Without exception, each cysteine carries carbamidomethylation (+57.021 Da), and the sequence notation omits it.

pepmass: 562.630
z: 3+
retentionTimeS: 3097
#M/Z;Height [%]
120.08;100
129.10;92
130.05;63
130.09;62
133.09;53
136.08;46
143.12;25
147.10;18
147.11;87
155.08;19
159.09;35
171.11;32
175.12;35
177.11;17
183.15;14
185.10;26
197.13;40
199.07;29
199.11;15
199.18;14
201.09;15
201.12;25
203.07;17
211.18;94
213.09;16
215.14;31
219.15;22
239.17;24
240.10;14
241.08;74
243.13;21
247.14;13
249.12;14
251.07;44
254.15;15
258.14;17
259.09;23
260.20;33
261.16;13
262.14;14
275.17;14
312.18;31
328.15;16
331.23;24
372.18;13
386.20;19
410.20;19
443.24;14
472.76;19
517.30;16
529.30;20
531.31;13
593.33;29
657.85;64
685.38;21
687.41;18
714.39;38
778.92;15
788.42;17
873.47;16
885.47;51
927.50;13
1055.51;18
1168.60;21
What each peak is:
y1 +K	147.11
y2 +L	260.20
y3 +A	331.23
y5 +AE	531.31
y7 +QE	788.42
y8²⁺ +R	472.76
y9²⁺ +L	529.30
y10²⁺ +Q	593.33
y11²⁺ +E	657.85
y12²⁺ +L	714.39
y13²⁺ +E	778.92
b1 +[+42.0106]-S	130.05
b2 +E	259.09
b3 +L	372.18
y1-H2O	129.10
y1-NH3	130.09
b2-H2O	241.08
Plausible peptides:
- [+42.0106]-SELEQLRQEAEALK, 99%
Matched intensity: 36%; Order not shown by the fragments: Q8-E9, A10-E11

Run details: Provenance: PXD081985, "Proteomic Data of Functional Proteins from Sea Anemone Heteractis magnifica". Conditions of this sample: organism: Heteractis magnifica; material: tentacle tissue. The digestion used trypsin. Instrument used: Q Exactive. Fragmentation used: HCD.